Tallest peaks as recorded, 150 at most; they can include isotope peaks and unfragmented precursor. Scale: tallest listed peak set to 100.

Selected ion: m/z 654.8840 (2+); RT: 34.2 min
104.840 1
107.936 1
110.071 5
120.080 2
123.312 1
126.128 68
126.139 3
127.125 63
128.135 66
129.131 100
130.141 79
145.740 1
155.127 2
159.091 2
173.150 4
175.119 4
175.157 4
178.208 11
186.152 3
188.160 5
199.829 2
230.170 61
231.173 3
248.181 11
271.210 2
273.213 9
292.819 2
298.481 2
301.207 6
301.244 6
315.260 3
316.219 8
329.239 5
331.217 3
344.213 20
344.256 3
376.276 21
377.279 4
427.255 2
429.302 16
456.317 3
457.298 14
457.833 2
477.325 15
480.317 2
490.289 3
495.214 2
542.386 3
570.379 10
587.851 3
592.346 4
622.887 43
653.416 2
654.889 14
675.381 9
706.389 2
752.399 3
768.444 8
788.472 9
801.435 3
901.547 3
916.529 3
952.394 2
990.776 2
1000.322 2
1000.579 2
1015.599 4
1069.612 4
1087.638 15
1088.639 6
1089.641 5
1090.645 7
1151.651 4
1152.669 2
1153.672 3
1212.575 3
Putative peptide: (+229.16)-NILM(+15.99)DTK(+229.16) [0.98]
Chemical formula: C51[13C]8H103N11[15N]2O17S; Monoisotopic mass: 1307.7525 Da; Explained intensity: 74%; Cleavages seen: 6 of 6; Protein match: Perilipin-4 (Plin4, O88492); Residues: 983-989; Residues whose order the peaks leave open: none
Fragment matches:
m/z 126.128: reporter ion
m/z 127.125: reporter ion
m/z 128.135: reporter ion
m/z 129.131: reporter ion
m/z 130.141: reporter ion
m/z 230.170: intact tag
m/z 231.173: intact tag+i
m/z 316.219: a1
m/z 344.213: b1
m/z 376.276: y1
m/z 377.279: y1+i
m/z 429.302: a2
m/z 457.298: b2
m/z 477.325: y2
m/z 542.386: a3
m/z 570.379: b3
m/z 592.346: y3
m/z 622.887: precursor-CH4SO^2
m/z 653.416: b4-CH4SO
m/z 768.444: b5-CH4SO
m/z 788.472: y5-CH4SO

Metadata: The sample was taken from Mus musculus. Sample details: run type: fraction series; material: soleus muscle. Protease for the digest: trypsin. Tandem mass spectra were obtained on LTQ Orbitrap Elite by means of HCD fragmentation.